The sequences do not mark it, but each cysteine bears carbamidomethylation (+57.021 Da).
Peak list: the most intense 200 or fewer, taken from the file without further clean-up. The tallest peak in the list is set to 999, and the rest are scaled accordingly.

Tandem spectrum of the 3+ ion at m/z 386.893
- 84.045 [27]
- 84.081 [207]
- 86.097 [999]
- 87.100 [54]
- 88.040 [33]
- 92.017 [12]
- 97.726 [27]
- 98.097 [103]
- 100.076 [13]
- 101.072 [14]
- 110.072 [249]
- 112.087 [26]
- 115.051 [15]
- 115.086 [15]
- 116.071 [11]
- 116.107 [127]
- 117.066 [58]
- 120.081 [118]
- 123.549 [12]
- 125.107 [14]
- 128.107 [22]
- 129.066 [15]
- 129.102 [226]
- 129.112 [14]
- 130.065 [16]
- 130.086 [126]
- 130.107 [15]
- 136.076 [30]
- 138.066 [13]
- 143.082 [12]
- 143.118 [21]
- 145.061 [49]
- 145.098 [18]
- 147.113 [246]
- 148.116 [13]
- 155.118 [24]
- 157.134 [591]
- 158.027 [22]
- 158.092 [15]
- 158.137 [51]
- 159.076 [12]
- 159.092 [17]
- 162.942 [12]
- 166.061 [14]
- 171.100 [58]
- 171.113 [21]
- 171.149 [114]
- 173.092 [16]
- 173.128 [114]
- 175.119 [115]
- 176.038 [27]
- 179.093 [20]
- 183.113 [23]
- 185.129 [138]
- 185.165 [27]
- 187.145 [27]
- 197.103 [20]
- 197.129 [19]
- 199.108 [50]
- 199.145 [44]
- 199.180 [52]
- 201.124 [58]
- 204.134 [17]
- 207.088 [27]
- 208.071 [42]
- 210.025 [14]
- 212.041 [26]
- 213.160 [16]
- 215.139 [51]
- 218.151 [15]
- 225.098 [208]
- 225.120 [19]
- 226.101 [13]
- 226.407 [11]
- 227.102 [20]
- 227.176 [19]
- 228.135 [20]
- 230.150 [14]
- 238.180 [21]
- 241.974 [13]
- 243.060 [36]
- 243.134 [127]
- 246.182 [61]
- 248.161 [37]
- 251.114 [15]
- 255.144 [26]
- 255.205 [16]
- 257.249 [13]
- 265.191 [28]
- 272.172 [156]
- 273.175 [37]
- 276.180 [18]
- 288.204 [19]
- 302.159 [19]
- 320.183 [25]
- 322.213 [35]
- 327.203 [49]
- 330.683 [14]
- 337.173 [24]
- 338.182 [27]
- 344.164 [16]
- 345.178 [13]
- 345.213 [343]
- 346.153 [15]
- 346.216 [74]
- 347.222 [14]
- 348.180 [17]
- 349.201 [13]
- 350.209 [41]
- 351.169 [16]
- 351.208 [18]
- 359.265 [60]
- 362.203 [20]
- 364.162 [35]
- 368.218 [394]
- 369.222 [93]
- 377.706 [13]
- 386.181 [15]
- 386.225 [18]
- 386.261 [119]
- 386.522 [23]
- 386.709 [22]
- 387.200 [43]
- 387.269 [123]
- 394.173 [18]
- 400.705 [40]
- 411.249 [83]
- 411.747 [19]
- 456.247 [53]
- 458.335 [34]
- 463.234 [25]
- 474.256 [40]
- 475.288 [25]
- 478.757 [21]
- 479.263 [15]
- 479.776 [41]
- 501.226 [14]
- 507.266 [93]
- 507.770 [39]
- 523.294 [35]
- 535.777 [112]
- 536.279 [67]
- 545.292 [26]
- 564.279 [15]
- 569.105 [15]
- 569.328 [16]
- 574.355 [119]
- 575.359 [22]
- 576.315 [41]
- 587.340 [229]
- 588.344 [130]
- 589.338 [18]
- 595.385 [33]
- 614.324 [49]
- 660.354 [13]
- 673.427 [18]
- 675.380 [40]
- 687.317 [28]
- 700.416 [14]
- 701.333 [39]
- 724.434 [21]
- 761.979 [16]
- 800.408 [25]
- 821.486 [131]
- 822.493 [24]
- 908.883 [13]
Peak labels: 147.113 is y(1) | 246.182 is y(2) | 359.265 is y(3) | 458.335 is y(4) | 595.385 is y(5) | 724.434 is y(6) | 821.486 is y(7) | 411.249 is y(7)²⁺ | 479.776 is y(8)²⁺ | 523.294 is y(9)²⁺ | 201.124 is b(2) | 338.182 is b(3) | 564.279 is b(5) | 701.333 is b(6) | 351.169 is b(6)²⁺ | 800.408 is b(7) | 400.705 is b(7)²⁺ | 129.102 is y(1)-H2O | 130.086 is y(1)-NH3 | 183.113 is b(2)-H2O | 173.128 is a(2) | 536.279 is a(5) | 346.153 is HPE-H2O internal | 364.162 is HPE internal | 479.263 is EHVL internal | 576.315 is PEHVL internal | 675.380 is PEHVLV internal | 84.045 is imm(E-H2O) | 84.081 is imm(K-NH3) | 86.097 is imm(L/I) | 110.072 is imm(H) | 87.100 is imm(L/I) isotope | 148.116 is y(1) isotope | 411.747 is y(7)²⁺ isotope | 822.493 is y(7) isotope
Likeliest peptide: LSHPEHVLVK, probability 0.99
Molecular formula: C53H87N15O14; Matched intensity: 34%; Backbone bonds with an ion: 9 of 9; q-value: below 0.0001

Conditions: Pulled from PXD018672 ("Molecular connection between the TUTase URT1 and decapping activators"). The sample is from Arabidopsis thaliana. enzyme=trypsin.